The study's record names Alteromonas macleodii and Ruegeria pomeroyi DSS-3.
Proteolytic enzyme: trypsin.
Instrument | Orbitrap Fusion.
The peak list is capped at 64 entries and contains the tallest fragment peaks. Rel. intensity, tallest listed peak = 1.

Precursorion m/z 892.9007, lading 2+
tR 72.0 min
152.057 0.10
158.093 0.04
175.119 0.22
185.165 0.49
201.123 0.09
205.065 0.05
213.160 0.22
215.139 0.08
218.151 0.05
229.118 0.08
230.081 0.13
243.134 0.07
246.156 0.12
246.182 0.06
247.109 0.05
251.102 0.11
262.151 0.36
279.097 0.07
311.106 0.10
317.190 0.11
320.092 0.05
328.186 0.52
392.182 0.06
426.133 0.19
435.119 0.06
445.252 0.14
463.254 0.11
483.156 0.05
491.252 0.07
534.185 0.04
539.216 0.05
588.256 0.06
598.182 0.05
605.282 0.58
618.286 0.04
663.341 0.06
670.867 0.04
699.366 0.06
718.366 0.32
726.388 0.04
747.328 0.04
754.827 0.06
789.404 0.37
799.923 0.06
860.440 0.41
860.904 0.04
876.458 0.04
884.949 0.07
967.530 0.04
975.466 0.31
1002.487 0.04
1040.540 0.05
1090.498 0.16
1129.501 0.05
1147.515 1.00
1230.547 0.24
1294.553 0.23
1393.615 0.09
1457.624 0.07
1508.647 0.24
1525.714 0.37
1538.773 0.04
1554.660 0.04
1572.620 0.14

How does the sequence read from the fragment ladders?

The precursor is at m/z 892.9007, its charge is 2+, and its neutral mass is 1783.787 Da.

y series from the C-terminal end, starting value H2O + H+ (19.018):
y1 175.119: +156.101 = R
y2 246.156: +71.037 = A
y3 317.190: +71.034 = A
y4 445.252: +128.062 = Q
y5 605.282: +160.030 = C(+57.02)
y6 718.366: +113.084 = L/I
y7 789.404: +71.038 = A
y8 860.440: +71.036 = A
y9 975.466: +115.026 = D
y10 1090.498: +115.032 = D
y11 1147.515: +57.017 = G
y12 1294.553: +147.038 = M(+15.99)
y13 1457.624: +163.071 = Y
Last y ion to MH+: 327.17 = a gap, not read here

b series, N-terminal end first, starting from the mass of a proton (1.007):
b2 213.160: +212.153 = possibly L/I + V
b3 328.186: +115.026 = D
b4 491.252: +163.066 = Y

Sequence with mass gaps: [gap 212.153]DYM[+15.9949]GDDAALC[+57.0215]QAAR. L is written for L/I.

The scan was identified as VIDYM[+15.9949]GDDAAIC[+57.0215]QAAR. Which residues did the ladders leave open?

212.153 Da is VI, whose residues add up to 212.152.
Total: 1783.787 Da calculated, 1783.787 Da from the precursor.

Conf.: 99%
Interpreted peaks:
| m/z | ion |
|---|---|
| 158.09 | y1-NH3 |
| 175.12 | y1 |
| 185.17 | a2 |
| 201.12 | int. ID-CO |
| 205.07 | int. M[+15.9949]G |
| 213.16 | b2 |
| 229.12 | int. ID |
| 246.16 | y2 |
| 251.10 | int. DY-CO |
| 279.10 | int. DY |
| 311.11 | int. YM[+15.9949] |
| 317.19 | y3 |
| 320.09 | int. M[+15.9949]GD |
| 328.19 | b3 |
| 392.18 | int. IDY |
| 426.13 | int. DYM[+15.9949] |
| 435.12 | int. M[+15.9949]GDD |
| 445.25 | y4 |
| 463.25 | a4 |
| 483.16 | int. DYM[+15.9949]G |
| 491.25 | b4 |
| 539.22 | int. IDYM[+15.9949] |
| 588.26 | y5-NH3 |
| 605.28 | y5 |
| 718.37 | y6 |
| 789.40 | y7 |
| 860.44 | y8 |
| 860.90 | p-CH4SO++ |
| 975.47 | y9 |
| 1090.50 | y10 |
| 1129.50 | y11-H2O |
| 1147.52 | y11 |
| 1230.55 | y12-CH4SO |
| 1294.55 | y12 |
| 1393.62 | y13-CH4SO |
| 1457.62 | y13 |
| 1508.65 | y14-CH4SO |